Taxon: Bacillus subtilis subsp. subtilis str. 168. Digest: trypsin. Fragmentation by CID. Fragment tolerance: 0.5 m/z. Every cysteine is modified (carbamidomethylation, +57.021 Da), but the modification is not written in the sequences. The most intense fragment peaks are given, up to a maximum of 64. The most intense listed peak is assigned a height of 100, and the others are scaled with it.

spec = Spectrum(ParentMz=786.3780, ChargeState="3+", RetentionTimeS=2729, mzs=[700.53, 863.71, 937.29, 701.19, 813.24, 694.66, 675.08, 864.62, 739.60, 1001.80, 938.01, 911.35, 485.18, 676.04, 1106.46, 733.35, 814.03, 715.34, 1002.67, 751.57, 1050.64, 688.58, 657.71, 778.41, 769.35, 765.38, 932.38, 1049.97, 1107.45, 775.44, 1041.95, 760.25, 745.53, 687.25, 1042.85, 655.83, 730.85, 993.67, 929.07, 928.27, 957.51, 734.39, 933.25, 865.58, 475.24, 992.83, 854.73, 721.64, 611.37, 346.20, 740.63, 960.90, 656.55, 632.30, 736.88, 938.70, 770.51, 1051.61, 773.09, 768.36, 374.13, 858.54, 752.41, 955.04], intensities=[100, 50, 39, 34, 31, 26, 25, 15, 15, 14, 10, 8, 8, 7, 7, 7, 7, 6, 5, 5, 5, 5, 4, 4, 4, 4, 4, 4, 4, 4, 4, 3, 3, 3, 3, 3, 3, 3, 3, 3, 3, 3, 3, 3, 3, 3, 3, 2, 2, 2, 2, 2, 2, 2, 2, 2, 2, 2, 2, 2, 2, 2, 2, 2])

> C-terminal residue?
K = lysine.

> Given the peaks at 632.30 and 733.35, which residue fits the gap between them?
The gap equals 101.05 and corresponds to threonine (T), which has a residue mass of 101.05.

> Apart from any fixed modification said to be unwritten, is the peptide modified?
Yes. Present: cyclisation to pyroglutamate on the N-terminus.

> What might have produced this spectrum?
- [Gln->pyro-Glu]-QFPEFTFEPSETRRQFAEK (99%)

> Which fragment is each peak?
485.18: b4
632.30: b5
675.08: y11++
694.66: b17+++ or y17-H2O+++
700.53: y17+++
715.34: b6-H2O
733.35: b6
734.39: b6 13C
739.60: y12++
778.41: y6
813.24: y13++
863.71: y14++
937.29: y15++
1001.80: y16++
1049.97: y17++
1106.46: b9
1107.45: b9 13C

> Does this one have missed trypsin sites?
2, on the C-terminal side of R13 and R14.

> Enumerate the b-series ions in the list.
b4, b5, b6 and b9.

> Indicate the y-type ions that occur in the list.
y6, y11, y12, y13, y14, y15, y16 and y17.